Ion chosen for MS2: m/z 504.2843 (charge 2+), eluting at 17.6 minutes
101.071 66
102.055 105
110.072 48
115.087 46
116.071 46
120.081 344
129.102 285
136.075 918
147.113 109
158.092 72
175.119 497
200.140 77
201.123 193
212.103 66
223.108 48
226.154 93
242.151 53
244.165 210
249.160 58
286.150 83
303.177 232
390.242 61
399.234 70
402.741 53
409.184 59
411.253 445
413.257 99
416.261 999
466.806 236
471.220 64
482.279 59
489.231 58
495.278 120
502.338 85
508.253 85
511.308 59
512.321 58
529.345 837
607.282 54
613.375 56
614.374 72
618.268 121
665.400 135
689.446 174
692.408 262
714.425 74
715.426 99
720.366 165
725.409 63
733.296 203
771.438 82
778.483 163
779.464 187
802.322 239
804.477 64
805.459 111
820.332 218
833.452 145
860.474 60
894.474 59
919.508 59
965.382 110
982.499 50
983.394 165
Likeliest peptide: ADRYTLLR, 99%
PTMs: none
Molecular formula: C44H74N14O13
Theoretical neutral mass: 1006.5560 Da
Explained intensity: 28%
Backbone bonds with an ion: 6 of 7
Protein's organism: Akkermansia muciniphila
Neutral mass: 1006.554 Da
Order taken from the database: A1-D2
Ion assignments: immonium Y = 136.08; y1-NH3 = 158.09; y1 = 175.12; y6-NH3^2 = 402.74; y6^2 = 411.25; p-H2O^2 = 495.28; y4 = 502.34; b5 = 607.28; y5 = 665.40; b6 = 720.37; y6-NH3 = 804.48; a7 = 805.46; b7 = 833.45; y7-NH3 = 919.51
Apparently also in the isolation window: KSDGTEDSYILQR (3+, m/z 504.58): y2 = 303.18; y3 = 416.26; b5 = 489.23; y4 = 529.35; b6 = 618.27; y5 = 692.41; b7 = 733.30; b8 = 820.33; b9 = 983.39

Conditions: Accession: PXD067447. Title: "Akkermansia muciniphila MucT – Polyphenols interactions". Sample species: Akkermansia muciniphila ATCC BAA-835. Conditions of this sample: strain: MucT (ATCC BAA-835); material: cells; medium: basal medium; treatment: vehicle control; time: 12 h. Digestion protease: trypsin. Instrument = Orbitrap Exploris 480; fragmentation = HCD.